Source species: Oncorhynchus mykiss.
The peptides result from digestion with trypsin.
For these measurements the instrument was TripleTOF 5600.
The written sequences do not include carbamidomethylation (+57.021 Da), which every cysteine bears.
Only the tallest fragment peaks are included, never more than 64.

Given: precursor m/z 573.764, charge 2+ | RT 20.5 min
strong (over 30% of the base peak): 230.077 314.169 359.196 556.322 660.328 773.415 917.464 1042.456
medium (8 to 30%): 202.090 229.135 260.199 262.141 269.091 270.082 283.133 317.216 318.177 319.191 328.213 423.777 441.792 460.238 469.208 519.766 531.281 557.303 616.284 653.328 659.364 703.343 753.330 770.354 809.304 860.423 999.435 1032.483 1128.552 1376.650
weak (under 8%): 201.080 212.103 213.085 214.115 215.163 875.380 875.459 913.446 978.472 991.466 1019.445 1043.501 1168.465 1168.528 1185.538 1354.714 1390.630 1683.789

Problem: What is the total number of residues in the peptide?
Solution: 11 residues long.

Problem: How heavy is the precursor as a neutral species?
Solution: Subtract 1.00728 from the m/z and multiply the result by 2: 1145.513 Da.

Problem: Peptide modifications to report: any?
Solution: No reportable modification.

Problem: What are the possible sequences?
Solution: NDGSLEATPDK
Estimated confidence: 99%

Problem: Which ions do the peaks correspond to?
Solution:
359.196 → y3
917.464 → y9
660.328 → y6
773.415 → y7
230.077 → b2
860.423 → y8
531.281 → y5
460.238 → y4
469.208 → b5-H2O
1032.483 → y10
262.141 → y2
269.091 → b3-H2O

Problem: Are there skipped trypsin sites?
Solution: No site was missed.